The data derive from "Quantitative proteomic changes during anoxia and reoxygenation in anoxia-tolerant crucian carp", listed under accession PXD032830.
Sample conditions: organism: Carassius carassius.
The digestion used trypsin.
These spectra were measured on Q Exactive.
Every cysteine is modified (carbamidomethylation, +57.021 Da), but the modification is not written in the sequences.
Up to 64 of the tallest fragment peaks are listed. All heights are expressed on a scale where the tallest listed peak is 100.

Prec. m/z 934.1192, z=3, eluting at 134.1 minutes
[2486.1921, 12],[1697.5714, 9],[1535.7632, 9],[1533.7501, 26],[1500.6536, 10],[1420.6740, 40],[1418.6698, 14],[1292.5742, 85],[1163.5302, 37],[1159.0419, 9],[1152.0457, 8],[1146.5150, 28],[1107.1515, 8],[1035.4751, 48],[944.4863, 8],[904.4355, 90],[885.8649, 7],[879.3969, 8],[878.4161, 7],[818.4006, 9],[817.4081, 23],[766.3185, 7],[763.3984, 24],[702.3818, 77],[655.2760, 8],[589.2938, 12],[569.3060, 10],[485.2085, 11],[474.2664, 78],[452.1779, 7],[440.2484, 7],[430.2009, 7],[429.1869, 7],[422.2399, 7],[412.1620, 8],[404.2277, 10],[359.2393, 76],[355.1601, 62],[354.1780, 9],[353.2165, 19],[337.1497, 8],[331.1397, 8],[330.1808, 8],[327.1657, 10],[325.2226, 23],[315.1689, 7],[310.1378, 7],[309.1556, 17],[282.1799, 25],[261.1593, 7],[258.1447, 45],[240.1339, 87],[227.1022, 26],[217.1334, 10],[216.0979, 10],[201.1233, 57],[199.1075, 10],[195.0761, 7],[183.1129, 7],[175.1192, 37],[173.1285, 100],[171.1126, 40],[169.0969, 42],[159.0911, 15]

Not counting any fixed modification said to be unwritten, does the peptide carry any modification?
Negative.

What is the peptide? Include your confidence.
GISLNPEQWNQLKEQMSDIDDAIR (prob. 99%)

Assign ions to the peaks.
y1 +R	175.1192
y3 +AI	359.2393
y4 +D	474.2664
y5 +D	589.2938
y6 +I	702.3818
y7 +D	817.4081
y8 +S	904.4355
y9 +M	1035.4751
y10 +Q	1163.5302
y11 +E	1292.5742
y12 +K	1420.6740
y13 +L	1533.7501
b2 +GI	171.1126
b3 +S	258.1447
y10-NH3	1146.5150
b3-H2O	240.1339
b4-H2O	353.2165
int(IS-CO)	173.1285
int(IS-H2O)	183.1129
int(PE-CO)	199.1075
int(IS)	201.1233
int(PE)	227.1022
int(PEQ-H2O)	337.1497
int(PEQ)	355.1601
int(QWN)	429.1869
imm. W	159.0911

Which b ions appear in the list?
b2 and b3.